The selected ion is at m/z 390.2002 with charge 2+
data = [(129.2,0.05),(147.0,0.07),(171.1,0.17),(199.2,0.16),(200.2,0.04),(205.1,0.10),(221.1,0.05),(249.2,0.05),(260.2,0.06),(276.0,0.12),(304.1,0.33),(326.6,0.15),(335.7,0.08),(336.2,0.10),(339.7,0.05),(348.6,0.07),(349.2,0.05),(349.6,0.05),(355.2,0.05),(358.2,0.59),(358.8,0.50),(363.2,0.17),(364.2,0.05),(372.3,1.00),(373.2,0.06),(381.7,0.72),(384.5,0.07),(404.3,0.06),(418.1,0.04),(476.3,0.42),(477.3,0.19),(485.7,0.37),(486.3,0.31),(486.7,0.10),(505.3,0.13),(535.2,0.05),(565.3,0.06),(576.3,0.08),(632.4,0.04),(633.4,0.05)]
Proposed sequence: M[Oxidation]GVLSEK (confidence 0.99)
Modified residues: oxidation on M1
Calculated mass: 778.3895 Da
Share of listed intensity explained: 25%
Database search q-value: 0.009
Protein's organism: Prymnesium parvum
Observed mass: 778.386 Da
Order taken from the database: S5-E6
Identified fragments: 147.0 (y_1) | 363.2 (y_3) | 476.3 (y_4) | 632.4 (y_6) | 205.1 (b_2) | 304.1 (b_3) | 633.4 (b_6) | 129.2 (y_1-H2O) | 486.3 (b_5-H2O) | 276.0 (a_3 or y_2) | 364.2 (y_3 13C)

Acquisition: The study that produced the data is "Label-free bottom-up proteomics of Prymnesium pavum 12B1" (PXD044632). This one is from Prymnesium parvum. Enzyme: trypsin. The fragmentation method was CID, and the measurements were made on Orbitrap Fusion. Expect fragment mass errors of up to 0.5 m/z.